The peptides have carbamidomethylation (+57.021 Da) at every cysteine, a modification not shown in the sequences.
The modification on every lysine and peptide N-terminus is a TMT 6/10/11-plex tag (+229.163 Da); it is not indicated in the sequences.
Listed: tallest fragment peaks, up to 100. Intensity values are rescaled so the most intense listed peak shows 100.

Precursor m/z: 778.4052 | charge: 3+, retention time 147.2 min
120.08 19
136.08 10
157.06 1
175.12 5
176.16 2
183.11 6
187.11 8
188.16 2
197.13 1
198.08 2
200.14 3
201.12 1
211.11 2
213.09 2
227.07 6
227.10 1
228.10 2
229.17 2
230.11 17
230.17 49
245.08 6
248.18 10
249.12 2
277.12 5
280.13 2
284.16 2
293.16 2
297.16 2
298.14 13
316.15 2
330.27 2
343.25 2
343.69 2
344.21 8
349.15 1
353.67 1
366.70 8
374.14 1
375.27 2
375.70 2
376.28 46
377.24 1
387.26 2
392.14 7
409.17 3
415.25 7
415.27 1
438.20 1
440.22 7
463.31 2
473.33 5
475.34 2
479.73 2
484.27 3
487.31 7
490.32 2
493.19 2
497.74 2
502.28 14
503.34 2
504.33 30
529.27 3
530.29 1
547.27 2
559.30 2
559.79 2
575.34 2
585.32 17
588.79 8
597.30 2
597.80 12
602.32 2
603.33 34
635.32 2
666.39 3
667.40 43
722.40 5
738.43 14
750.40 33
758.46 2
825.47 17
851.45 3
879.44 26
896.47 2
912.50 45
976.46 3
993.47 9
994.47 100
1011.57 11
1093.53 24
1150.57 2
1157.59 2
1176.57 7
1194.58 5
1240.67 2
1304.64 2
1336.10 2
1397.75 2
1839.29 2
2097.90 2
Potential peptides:
1. NASTFEDVTQVSSAYQK, 99%
Theoretical neutral mass: 2332.1953 Da | Intensity explained: 81% | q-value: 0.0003 | Protein: Src substrate cortactin (CTTN, Q14247) | Position in protein: 320-336
Ion assignments:
376.28,y1
504.33,y2
667.40,y3
738.43,y4
825.47,y5
912.50,y6
1011.57,y7
1240.67,y9
344.21,b1
415.25,b2
502.28,b3
603.33,b4
750.40,b5
879.44,b6
994.47,b7
1093.53,b8
1194.58,b9
487.31,y2-NH3
484.27,b3-H2O
585.32,b4-H2O
976.46,b7-H2O
1176.57,b9-H2O
1304.64,b10-H2O
387.26,a2
575.34,a4
722.40,a5
851.45,a6
183.11,internal VT-H2O
187.11,internal VS
201.12,internal VT
227.07,internal ED-H2O
230.11,internal TQ
245.08,internal ED
249.12,internal TF
277.12,internal FE
298.14,internal DVT-H2O
316.15,internal DVT
374.14,internal FED-H2O
392.14,internal FED
409.17,internal SSAY
493.19,internal TFED
120.08,imm. F
136.08,imm. Y
230.17,intact tag

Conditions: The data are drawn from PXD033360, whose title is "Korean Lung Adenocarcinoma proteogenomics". Material from Homo sapiens was analysed. Cleavage enzyme: trypsin. Instrument used: Q Exactive. Fragmentation used: HCD.